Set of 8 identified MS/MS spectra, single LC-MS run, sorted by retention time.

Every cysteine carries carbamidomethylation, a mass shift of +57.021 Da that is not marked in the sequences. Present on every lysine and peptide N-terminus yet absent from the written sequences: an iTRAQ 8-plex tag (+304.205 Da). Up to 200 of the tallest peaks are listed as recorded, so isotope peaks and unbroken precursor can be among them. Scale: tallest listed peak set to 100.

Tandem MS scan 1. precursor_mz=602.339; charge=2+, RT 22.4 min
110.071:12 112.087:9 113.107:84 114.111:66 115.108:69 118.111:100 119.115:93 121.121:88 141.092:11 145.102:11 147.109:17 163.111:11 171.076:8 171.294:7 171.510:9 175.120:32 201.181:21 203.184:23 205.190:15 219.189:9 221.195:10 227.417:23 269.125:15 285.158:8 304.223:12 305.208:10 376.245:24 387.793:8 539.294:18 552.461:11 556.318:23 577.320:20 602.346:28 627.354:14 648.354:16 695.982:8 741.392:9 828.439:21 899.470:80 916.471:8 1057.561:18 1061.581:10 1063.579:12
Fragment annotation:
ion	m/z
y(1) +R	175.120
y(5)	556.318
y(6) +A	627.354
y(7) +N	741.392
y(8) +S	828.439
b(1) +A	376.245
b(3) +SN	577.320
b(4) +A	648.354
b(7) +PGN	916.471
y(5)-NH3	539.294
R-NH3 immonium	112.087
cleaved tag	305.208
tag reporter	113.107
tag reporter	114.111
tag reporter	115.108
tag reporter	118.111
tag reporter	119.115
tag reporter	121.121
Interpretation: ASNAPGNLR (confidence 99%)
PTMs: only the fixed ones

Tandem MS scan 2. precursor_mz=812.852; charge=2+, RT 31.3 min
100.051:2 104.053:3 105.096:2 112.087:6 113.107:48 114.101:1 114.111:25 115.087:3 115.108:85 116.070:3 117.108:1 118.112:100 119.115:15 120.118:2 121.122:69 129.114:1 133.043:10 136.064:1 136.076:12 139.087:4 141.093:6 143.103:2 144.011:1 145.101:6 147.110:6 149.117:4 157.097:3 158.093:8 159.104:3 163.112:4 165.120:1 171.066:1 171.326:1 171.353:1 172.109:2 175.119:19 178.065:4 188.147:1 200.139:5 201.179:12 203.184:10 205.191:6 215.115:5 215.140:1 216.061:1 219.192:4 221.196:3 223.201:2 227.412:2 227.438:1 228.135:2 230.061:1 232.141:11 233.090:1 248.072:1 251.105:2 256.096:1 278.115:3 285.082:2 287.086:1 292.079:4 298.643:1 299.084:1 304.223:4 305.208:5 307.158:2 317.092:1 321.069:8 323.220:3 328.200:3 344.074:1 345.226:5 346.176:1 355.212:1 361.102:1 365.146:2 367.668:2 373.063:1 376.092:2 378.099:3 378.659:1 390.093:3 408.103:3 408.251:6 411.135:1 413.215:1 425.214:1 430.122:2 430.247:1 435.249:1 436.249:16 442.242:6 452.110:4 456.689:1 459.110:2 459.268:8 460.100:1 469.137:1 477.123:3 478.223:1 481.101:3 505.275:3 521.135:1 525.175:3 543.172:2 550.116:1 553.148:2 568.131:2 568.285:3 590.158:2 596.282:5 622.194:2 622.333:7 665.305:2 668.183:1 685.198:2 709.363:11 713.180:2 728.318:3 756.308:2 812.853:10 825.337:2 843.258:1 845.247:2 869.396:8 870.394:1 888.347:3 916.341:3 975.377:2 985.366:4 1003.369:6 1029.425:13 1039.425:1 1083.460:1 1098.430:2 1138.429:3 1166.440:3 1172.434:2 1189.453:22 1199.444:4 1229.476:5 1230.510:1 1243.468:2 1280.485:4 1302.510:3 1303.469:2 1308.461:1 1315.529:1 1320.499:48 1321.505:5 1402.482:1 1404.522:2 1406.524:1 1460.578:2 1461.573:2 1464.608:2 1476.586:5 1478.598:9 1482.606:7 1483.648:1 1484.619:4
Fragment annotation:
ion	m/z
y(1) +R	175.119
y(2) +G	232.141
y(3) +I	345.226
y(4) +N	459.268
y(5) +Y	622.333
y(6) +S	709.363
y(7) +C	869.396
y(8) +C	1029.425
y(9) +C	1189.453
b(1) +M	436.249
b(2) +C	596.282
b(3) +C	756.308
b(4) +C	916.341
b(5) +S	1003.369
b(6) +Y	1166.440
b(7) +N	1280.485
y(1)-NH3	158.093
y(2)-NH3	215.115
y(3)-NH3	328.200
y(4)-NH3	442.242
y(6)-H2O(2+)	346.176
y(9)-NH3	1172.434
b(5)-H2O	985.366
a(2)	568.285
a(3)	728.318
a(4)	888.347
a(5)	975.377
precursor(2+)	812.853
int(SYN)	365.146
int(CCS-H2O)	390.093
int(CCS)	408.103
int(CSY)	411.135
int(CCC)	481.101
int(CSYN)	525.175
int(CCCS)	568.131
M immonium	104.053
R-NH3 immonium	112.087
R immonium	129.114
C(cam) immonium	133.043
Y immonium	136.076
tag reporter	113.107
tag reporter	114.101
tag reporter	114.111
tag reporter	115.108
tag reporter	117.108
tag reporter	118.112
tag reporter	119.115
tag reporter	120.118
tag reporter	121.122
y(7) iso1	870.394
Interpretation: MCCCSYNIGR (confidence 99%)
PTMs: only the fixed ones

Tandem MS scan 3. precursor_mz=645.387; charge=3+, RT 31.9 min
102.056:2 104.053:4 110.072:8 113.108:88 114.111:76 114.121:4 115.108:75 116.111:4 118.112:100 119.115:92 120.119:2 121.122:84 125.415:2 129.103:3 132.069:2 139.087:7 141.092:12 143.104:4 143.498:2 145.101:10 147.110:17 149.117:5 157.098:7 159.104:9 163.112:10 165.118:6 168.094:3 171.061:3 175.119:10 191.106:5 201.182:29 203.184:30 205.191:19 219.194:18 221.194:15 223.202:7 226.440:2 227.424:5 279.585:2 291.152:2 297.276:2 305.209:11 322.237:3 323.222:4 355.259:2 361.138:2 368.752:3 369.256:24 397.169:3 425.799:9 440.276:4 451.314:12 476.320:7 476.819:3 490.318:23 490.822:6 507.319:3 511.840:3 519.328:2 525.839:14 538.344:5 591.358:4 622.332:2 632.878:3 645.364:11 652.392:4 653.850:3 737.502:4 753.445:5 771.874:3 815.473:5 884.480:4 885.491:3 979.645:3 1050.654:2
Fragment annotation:
ion	m/z
y(1) +K	451.314
y(2) +S	538.344
y(3) +N	652.392
y(4) +T	753.445
y(5) +M	884.480
b(1) +K	737.502
b(1)(2+)	369.256
b(2)(2+) +L	425.799
b(3) +E	979.645
b(3)(2+)	490.318
b(4) +A	1050.654
b(4)(2+)	525.839
b(5)(2+) +M	591.358
b(6)-H2O(2+)	632.878
E immonium	102.056
M immonium	104.053
cleaved tag	305.209
tag reporter	113.108
tag reporter	114.111
tag reporter	114.121
tag reporter	115.108
tag reporter	116.111
tag reporter	118.112
tag reporter	119.115
tag reporter	120.119
tag reporter	121.122
b(3)(2+) iso1	490.822
Interpretation: KLEAMTNSK (confidence 99%)
PTMs: only the fixed ones

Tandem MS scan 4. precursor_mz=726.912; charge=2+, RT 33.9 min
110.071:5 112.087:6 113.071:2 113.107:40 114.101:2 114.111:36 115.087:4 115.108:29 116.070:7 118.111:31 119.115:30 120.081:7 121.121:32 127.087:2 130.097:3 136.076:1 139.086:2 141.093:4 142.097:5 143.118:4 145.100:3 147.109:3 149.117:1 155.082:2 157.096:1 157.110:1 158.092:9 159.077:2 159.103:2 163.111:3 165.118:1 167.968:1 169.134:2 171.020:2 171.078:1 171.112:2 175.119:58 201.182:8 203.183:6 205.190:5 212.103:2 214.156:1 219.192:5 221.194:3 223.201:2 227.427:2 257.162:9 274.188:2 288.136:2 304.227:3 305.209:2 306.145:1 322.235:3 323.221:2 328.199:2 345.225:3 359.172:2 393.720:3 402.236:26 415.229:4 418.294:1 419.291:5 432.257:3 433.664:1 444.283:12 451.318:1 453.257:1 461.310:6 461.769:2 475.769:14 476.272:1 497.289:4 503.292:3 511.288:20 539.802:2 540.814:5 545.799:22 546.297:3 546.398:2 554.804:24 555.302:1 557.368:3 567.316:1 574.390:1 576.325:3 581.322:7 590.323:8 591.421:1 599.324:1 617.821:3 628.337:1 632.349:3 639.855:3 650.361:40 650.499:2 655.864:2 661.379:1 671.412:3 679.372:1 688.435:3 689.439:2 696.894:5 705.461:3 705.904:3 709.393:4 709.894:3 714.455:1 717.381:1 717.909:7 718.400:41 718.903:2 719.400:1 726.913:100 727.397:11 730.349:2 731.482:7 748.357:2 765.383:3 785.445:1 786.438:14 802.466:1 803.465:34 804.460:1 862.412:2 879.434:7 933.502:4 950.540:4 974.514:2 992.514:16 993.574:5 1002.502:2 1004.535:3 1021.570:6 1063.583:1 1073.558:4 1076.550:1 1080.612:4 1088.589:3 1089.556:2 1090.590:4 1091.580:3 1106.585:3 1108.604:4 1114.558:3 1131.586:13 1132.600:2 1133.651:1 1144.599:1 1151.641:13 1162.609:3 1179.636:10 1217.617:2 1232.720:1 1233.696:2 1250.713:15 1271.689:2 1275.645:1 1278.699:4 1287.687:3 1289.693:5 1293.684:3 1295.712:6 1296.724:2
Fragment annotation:
ion	m/z
y(1) +R	175.119
y(2) +V	274.188
y(3) +A	345.225
y(4) +S	432.257
y(5) +A	503.292
y(6) +F	650.361
y(7) +D	765.383
y(8) +N	879.434
y(9) +L	992.514
b(1) +R	461.310
b(2) +L	574.390
b(3) +N	688.435
b(4) +D	803.465
b(5) +F	950.540
b(5)(2+)	475.769
b(6) +A	1021.570
b(6)(2+)	511.288
b(7) +S	1108.604
b(7)(2+)	554.804
b(8) +A	1179.636
b(8)(2+)	590.323
b(9) +V	1278.699
b(9)(2+)	639.855
y(1)-H2O	157.110
y(1)-NH3	158.092
y(2)-NH3	257.162
y(3)-NH3	328.199
y(4)-NH3	415.229
y(6)-H2O	632.349
y(7)-NH3	748.357
y(8)-NH3	862.412
y(9)-H2O	974.514
b(2)-NH3	557.368
b(3)-NH3	671.412
b(4)-H2O	785.445
b(4)-NH3	786.438
b(5)-NH3	933.502
b(6)-NH3	1004.535
b(7)-H2O	1090.590
b(7)-NH3	1091.580
b(7)-H2O(2+)	545.799
b(8)-NH3	1162.609
b(8)-H2O(2+)	581.322
a(2)	546.398
a(6)	993.574
a(7)	1080.612
a(8)	1151.641
a(9)	1250.713
precursor-H2O(2+)	717.909
precursor-NH3(2+)	718.400
precursor(2+)	726.913
int(AV-CO)	143.118
int(AS)	159.077
int(AV)	171.112
int(FAS-H2O)	288.136
int(FAS)	306.145
R-NH3 immonium	112.087
tag reporter	113.107
tag reporter	114.111
tag reporter	115.108
tag reporter	118.111
tag reporter	119.115
tag reporter	121.121
b(5)(2+) iso1	476.272
b(7)-H2O(2+) iso1	546.297
b(7)(2+) iso1	555.302
b(3) iso1	689.439
precursor-NH3(2+) iso1	718.903
precursor-NH3(2+) iso2	719.400
Interpretation: RLNDFASAVR (confidence 99%)
PTMs: only the fixed ones

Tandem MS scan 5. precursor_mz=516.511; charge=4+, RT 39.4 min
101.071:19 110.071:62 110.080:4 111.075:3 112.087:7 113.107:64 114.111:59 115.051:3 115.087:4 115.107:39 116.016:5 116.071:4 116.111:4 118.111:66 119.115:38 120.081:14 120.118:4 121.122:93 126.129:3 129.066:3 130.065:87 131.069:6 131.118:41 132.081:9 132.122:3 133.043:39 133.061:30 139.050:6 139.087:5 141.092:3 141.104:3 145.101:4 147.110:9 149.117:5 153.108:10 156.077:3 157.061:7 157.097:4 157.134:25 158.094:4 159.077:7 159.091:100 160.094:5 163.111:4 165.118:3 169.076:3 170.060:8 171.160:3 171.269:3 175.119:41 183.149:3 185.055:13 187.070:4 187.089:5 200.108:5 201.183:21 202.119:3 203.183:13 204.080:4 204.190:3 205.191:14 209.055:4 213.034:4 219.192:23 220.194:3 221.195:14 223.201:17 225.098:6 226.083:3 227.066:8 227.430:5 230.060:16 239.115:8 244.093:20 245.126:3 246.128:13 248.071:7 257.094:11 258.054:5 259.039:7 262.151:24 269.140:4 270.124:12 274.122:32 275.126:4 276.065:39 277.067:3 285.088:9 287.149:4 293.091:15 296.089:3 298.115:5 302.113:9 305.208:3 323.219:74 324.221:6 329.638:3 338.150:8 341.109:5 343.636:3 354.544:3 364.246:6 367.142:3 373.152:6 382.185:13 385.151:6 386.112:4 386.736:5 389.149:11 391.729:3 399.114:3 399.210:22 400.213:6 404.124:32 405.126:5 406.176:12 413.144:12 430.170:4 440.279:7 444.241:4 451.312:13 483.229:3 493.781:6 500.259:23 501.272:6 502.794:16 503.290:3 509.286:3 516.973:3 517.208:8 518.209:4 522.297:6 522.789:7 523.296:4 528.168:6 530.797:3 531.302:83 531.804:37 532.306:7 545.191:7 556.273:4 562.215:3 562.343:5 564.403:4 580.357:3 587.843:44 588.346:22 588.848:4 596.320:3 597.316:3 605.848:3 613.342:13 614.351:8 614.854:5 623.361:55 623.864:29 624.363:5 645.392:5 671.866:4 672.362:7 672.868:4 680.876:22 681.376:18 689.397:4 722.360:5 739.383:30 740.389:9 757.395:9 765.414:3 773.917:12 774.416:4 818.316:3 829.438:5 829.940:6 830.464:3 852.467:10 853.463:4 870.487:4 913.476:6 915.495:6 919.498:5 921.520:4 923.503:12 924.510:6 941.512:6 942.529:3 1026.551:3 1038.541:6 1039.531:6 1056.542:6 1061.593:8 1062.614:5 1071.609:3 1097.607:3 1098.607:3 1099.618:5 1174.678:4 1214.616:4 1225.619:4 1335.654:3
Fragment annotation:
ion	m/z
y(1) +R	175.119
y(2) +S	262.151
y(3) +H	399.210
y(3)(2+)	200.108
y(4) +T	500.259
y(5) +L	613.342
y(7) +GS	757.395
y(8) +L	870.487
y(9) +A	941.512
y(10) +D	1056.542
y(1)-NH3	158.094
y(2)-NH3	245.126
y(3)-NH3	382.185
y(4)-NH3	483.229
y(5)-NH3	596.320
y(7)-H2O	739.383
y(8)-H2O	852.467
y(9)-H2O	923.503
y(10)-H2O	1038.541
int(WDA)	373.152
int(CDQ)	404.124
int(DQW)	430.170
Q immonium	101.071
H immonium	110.071
R-NH3 immonium	112.087
C(cam) immonium	133.043
W immonium	159.091
tag reporter	113.107
tag reporter	114.111
tag reporter	115.107
tag reporter	116.111
tag reporter	118.111
tag reporter	119.115
tag reporter	120.118
tag reporter	121.122
H immonium iso1	111.075
W immonium iso1	160.094
y(3) iso1	400.213
int(CDQ) iso1	405.126
y(5) iso1	614.351
y(7)-H2O iso1	740.389
y(8)-H2O iso1	853.463
y(9)-H2O iso1	924.510
Interpretation: ICDQWDALGSLTHSR (confidence 99%)
PTMs: only the fixed ones

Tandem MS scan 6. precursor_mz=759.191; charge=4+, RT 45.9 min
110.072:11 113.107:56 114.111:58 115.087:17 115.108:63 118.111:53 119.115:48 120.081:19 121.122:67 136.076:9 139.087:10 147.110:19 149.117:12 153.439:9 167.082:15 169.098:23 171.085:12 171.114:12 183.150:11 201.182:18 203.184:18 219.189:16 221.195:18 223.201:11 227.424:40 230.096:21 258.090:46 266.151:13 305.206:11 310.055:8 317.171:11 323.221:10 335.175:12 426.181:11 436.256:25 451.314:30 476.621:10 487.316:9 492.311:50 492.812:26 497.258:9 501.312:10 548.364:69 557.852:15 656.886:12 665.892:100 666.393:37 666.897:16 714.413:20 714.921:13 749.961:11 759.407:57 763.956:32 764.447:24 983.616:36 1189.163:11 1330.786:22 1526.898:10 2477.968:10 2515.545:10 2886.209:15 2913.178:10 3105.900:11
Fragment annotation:
ion	m/z
y(1) +K	451.314
y(2) +P	548.364
y(6)	983.616
y(6)(2+)	492.311
b(3)(2+) +KTY	501.312
b(4)(2+) +I	557.852
b(6) +TD	1330.786
b(6)(2+)	665.892
b(7)(2+) +P	714.413
b(8) +V	1526.898
b(8)(2+)	763.956
b(6)-H2O(2+)	656.886
int(PA)	169.098
int(PC-CO)	230.096
int(PC)	258.090
int(PAPC)	426.181
int(PPLQ)	436.256
Y immonium	136.076
tag reporter	113.107
tag reporter	114.111
tag reporter	115.108
tag reporter	118.111
tag reporter	119.115
tag reporter	121.122
y(6)(2+) iso1	492.812
b(6)(2+) iso1	666.393
b(6)(2+) iso2	666.897
b(7)(2+) iso1	714.921
Interpretation: KTYITDPVPAPCVPPLQPK (confidence 90%)
PTMs: only the fixed ones

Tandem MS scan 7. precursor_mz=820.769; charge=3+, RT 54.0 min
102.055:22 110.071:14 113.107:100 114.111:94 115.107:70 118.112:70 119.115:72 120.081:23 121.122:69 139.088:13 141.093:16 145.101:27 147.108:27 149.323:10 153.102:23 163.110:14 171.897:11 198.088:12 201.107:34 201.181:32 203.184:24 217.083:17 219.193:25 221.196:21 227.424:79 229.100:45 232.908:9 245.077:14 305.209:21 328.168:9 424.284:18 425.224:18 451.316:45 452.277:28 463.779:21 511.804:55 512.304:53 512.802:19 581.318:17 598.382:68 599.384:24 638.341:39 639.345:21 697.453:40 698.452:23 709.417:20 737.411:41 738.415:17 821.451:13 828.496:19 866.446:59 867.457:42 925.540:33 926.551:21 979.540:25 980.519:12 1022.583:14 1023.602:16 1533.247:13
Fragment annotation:
ion	m/z
y(1) +K	451.316
y(2) +F	598.382
y(3) +V	697.453
y(4) +M	828.496
y(5) +P	925.540
y(6) +P	1022.583
y(6)(2+)	511.804
b(1) +F	452.277
b(2) +E	581.318
b(3) +G	638.341
b(4) +V	737.411
b(5) +E	866.446
b(6) +L	979.540
a(1)	424.284
a(4)	709.417
int(PM)	229.100
int(DE)	245.077
int(PMV)	328.168
E immonium	102.055
cleaved tag	305.209
tag reporter	113.107
tag reporter	114.111
tag reporter	115.107
tag reporter	118.112
tag reporter	119.115
tag reporter	121.122
y(6)(2+) iso1	512.304
y(6)(2+) iso2	512.802
y(2) iso1	599.384
b(3) iso1	639.345
y(3) iso1	698.452
b(4) iso1	738.415
b(5) iso1	867.457
y(5) iso1	926.551
Interpretation: FEGVELNTDEPPMVFK (confidence 99%)
PTMs: only the fixed ones

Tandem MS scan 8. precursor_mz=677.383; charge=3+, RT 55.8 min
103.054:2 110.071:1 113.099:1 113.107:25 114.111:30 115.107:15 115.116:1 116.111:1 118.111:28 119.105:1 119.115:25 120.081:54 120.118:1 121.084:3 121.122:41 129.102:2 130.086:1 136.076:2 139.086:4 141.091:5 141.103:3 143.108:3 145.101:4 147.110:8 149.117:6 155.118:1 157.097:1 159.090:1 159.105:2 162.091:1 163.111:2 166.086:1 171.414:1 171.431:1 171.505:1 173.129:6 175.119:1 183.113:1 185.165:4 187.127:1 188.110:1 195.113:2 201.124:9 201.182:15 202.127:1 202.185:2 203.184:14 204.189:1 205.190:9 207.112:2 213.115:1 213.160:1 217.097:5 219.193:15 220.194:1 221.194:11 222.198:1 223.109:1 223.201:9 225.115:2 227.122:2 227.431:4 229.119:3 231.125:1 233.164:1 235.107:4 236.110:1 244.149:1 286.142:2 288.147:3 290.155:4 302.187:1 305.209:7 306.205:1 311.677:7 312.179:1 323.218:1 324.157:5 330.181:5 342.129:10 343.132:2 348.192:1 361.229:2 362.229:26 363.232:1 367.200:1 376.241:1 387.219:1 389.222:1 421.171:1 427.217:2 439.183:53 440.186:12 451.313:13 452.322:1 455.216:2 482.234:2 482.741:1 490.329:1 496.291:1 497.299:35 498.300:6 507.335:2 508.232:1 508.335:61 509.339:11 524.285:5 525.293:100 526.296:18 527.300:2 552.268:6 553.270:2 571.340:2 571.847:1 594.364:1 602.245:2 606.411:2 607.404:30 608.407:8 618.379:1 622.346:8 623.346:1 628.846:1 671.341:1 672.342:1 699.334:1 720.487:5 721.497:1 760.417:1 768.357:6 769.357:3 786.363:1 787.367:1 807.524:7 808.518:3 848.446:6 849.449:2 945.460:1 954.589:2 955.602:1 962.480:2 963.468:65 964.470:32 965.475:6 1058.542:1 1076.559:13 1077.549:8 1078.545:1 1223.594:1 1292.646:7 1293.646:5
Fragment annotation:
ion	m/z
y(1) +K	451.313
y(2) +G	508.335
y(3) +V	607.404
y(4) +L	720.487
y(5) +S	807.524
y(6) +F	954.589
b(1) +G	362.229
b(2) +Y	525.293
b(3) +P	622.346
b(5) +PE	848.446
b(6) +D	963.468
b(7) +I	1076.559
y(2)-H2O	490.329
b(6)-H2O	945.460
b(7)-H2O	1058.542
b(9)-H2O	1292.646
a(2)	497.299
int(VG-CO)	129.102
int(VG)	157.097
int(SL-CO)	173.129
int(SL-H2O)	183.113
int(LV-CO)	185.165
int(PP)	195.113
int(SL)	201.124
int(FS-CO)	207.112
int(LV)	213.160
int(FS-H2O)	217.097
int(DI)	229.119
int(FS)	235.107
int(IFS-H2O)	330.181
int(PED)	342.129
int(IFS)	348.192
int(PPED)	439.183
int(PPEDIF)	699.334
Y immonium	136.076
cleaved tag	305.209
tag reporter	113.107
tag reporter	114.111
tag reporter	115.107
tag reporter	115.116
tag reporter	116.111
tag reporter	118.111
tag reporter	119.105
tag reporter	119.115
tag reporter	120.118
tag reporter	121.122
int(SL) iso1	202.127
int(FS) iso1	236.110
int(PED) iso1	343.132
b(1) iso1	363.232
int(PPED) iso1	440.186
a(2) iso1	498.300
y(2) iso1	509.339
b(2) iso1	526.296
b(2) iso2	527.300
y(3) iso1	608.407
b(3) iso1	623.346
y(4) iso1	721.497
b(5) iso1	849.449
b(6) iso1	964.470
b(6) iso2	965.475
b(9)-H2O iso1	1293.646
Interpretation: GYPPEDIFSLVGK (confidence 99%)
PTMs: only the fixed ones

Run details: Sample: Capra hircus. Digest: trypsin. The measurements were made on Q Exactive HF.